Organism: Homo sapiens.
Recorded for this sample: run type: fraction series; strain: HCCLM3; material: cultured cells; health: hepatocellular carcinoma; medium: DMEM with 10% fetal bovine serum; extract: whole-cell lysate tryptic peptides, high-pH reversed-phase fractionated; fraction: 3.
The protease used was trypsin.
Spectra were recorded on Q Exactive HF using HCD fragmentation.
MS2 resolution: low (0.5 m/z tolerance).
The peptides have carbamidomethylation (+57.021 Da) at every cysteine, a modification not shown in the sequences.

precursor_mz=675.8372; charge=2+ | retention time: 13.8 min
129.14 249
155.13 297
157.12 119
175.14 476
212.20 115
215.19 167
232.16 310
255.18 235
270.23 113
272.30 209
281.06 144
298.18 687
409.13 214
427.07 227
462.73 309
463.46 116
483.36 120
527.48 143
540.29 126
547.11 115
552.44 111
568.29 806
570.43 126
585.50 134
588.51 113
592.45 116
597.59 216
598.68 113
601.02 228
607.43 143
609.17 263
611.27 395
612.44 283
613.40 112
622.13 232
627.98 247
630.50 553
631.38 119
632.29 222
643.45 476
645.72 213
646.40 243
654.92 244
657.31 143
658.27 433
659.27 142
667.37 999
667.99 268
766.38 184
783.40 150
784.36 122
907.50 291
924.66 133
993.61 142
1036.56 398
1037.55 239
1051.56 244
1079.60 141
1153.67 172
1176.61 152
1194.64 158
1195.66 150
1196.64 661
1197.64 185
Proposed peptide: HCESLRPGAAPR [99%]
Precursor error: -1.8 ppm
From protein: Cytochrome P450 1B1 (CYP1B1, Q16678)
Precursor neutral mass: 1349.660 Da
Order not shown by the fragments: S4-R6, P7-A10
Marked peaks:
129.14 249 unassigned
155.13 297 unassigned
157.12 119 y1-H2O
175.14 476 y1
212.20 115 unassigned
215.19 167 unassigned
232.16 310 unassigned
255.18 235 y2-NH3
270.23 113 a2
272.30 209 y2
281.06 144 unassigned
298.18 687 b2
409.13 214 b3-H2O
427.07 227 b3
462.73 309 y9++
463.46 116 unassigned
483.36 120 unassigned
527.48 143 y10++
540.29 126 unassigned
547.11 115 unassigned
552.44 111 unassigned
568.29 806 y6
570.43 126 unassigned
585.50 134 unassigned
588.51 113 unassigned
592.45 116 unassigned
597.59 216 unassigned
598.68 113 unassigned
601.02 228 unassigned
607.43 143 y11++
609.17 263 b5-H2O
611.27 395 unassigned
612.44 283 unassigned
613.40 112 unassigned
622.13 232 unassigned
627.98 247 unassigned
630.50 553 unassigned
631.38 119 unassigned
632.29 222 unassigned
643.45 476 unassigned
645.72 213 unassigned
646.40 243 unassigned
654.92 244 unassigned
657.31 143 unassigned
658.27 433 unassigned
659.27 142 unassigned
667.37 999 unassigned
667.99 268 unassigned
766.38 184 b6-NH3
783.40 150 b6
784.36 122 unassigned
907.50 291 y9-NH3
924.66 133 y9
993.61 142 unassigned
1036.56 398 unassigned
1037.55 239 unassigned
1051.56 244 unassigned
1079.60 141 b10
1153.67 172 unassigned
1176.61 152 b11
1194.64 158 unassigned
1195.66 150 unassigned
1196.64 661 unassigned
1197.64 185 unassigned